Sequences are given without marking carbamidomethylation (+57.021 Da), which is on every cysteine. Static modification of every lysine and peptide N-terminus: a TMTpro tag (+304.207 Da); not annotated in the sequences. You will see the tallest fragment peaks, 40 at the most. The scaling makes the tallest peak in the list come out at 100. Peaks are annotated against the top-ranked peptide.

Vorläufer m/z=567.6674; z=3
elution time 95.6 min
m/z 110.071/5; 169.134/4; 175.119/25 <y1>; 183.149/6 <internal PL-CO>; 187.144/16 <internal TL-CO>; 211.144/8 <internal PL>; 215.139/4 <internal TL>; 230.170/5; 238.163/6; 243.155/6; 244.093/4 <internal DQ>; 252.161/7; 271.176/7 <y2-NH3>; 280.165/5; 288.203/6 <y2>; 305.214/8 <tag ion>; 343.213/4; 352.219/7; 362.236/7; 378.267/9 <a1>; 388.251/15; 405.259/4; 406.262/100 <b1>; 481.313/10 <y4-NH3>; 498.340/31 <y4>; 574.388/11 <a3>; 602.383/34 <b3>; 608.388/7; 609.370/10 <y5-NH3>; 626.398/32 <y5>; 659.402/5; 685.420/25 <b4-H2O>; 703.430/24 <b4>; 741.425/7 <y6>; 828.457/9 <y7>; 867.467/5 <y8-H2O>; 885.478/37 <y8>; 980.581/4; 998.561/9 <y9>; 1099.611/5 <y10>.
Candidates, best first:
1. TPVTLGSDQPLLR (high)
Modified residues: only the fixed ones | Chemical formula: C69[13C]7H130N18[15N]2O23 | Theoretical neutral mass: 1699.9793 Da | Precursor error: +0.6 ppm | Intensity explained: 83% | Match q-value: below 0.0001 | Source protein: Laminin subunit alpha-1 (LAMA1, P25391) | Species: Homo sapiens | Observed mass: 1699.980 Da

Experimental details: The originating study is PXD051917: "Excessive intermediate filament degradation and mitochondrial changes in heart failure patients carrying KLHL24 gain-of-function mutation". The biological material was derived from Homo sapiens. Proteins were proteolysed with trypsin. MS instrument: Orbitrap Exploris 480 | fragmentation: HCD.